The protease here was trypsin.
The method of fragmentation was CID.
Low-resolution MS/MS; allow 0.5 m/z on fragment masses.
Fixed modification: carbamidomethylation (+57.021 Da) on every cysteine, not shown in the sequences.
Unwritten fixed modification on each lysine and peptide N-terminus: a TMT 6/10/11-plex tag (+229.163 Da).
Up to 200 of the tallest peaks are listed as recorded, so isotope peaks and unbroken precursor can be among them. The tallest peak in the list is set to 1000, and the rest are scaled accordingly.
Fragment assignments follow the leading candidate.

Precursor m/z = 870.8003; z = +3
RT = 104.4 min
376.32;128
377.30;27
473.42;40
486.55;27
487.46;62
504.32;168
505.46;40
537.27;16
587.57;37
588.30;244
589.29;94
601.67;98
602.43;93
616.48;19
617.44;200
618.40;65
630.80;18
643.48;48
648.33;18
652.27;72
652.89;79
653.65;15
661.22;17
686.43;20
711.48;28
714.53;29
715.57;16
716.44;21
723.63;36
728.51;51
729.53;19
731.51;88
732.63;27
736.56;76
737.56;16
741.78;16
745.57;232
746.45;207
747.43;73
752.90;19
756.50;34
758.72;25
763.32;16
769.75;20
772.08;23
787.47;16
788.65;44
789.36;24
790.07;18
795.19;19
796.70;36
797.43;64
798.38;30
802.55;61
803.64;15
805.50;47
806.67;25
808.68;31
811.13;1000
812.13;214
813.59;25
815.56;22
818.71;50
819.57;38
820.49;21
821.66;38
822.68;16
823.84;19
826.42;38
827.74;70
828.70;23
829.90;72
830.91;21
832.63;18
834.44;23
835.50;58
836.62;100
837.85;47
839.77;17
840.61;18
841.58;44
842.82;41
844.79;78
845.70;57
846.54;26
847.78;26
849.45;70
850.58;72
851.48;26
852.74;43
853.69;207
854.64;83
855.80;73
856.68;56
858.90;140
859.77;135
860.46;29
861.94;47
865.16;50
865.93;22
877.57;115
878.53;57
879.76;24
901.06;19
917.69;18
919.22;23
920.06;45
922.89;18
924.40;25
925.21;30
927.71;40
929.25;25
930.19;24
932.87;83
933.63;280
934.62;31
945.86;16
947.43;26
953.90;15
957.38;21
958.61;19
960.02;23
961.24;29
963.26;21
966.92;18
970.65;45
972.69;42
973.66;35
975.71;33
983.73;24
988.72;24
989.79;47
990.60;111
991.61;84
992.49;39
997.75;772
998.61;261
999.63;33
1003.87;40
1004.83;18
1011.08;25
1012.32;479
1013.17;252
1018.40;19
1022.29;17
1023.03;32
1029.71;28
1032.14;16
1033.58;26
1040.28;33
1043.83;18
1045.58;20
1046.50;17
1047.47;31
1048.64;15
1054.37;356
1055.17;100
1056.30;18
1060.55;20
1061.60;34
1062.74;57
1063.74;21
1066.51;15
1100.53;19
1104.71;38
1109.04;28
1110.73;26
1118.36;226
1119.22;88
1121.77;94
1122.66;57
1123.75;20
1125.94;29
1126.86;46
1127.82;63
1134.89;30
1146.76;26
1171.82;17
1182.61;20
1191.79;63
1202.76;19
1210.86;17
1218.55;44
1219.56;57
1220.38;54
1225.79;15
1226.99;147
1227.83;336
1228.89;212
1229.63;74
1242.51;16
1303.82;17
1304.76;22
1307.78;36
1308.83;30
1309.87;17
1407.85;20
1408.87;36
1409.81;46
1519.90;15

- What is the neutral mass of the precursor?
  Neutral mass = 3 × (m/z − 1.00728) = 2609.379 Da.

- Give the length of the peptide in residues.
  It has 15 residues.

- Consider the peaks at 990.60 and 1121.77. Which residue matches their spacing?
  The gap comes to 131.17. The residue that fits is methionine (M), residue mass 131.04.

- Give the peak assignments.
  376.32 y1; 504.32 y2; 617.44 y3; 746.45 y4; 877.57 y5; 990.60 y6; 1121.77 y7; 1307.78 y8; 1012.32 y12++; 588.30 b3; 745.57 b8++; 811.13 b9++; 932.87 b11++; 997.75 b12++; 1054.37 b13++; 1118.36 b14++; 728.51 y4-H2O; 858.90 b10-NH3++ or b10-H2O++; 377.30 y1 isotope; 505.46 y2 isotope; 589.29 b3 isotope; 618.40 y3 isotope; 729.53 y4-H2O isotope; 747.43 y4 isotope; 878.53 y5 isotope; 991.61 y6 isotope; 1122.66 y7 isotope; 1308.83 y8 isotope

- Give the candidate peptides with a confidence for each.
  1. ENDKQETWMLMELQK (very high)

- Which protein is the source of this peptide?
  Desmoplakin (DSP, P15924), residues 660 to 674.

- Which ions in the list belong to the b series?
  b3, b8, b9, b11, b12, b13 and b14.

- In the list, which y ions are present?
  y1, y2, y3, y4, y5, y6, y7, y8 and y12.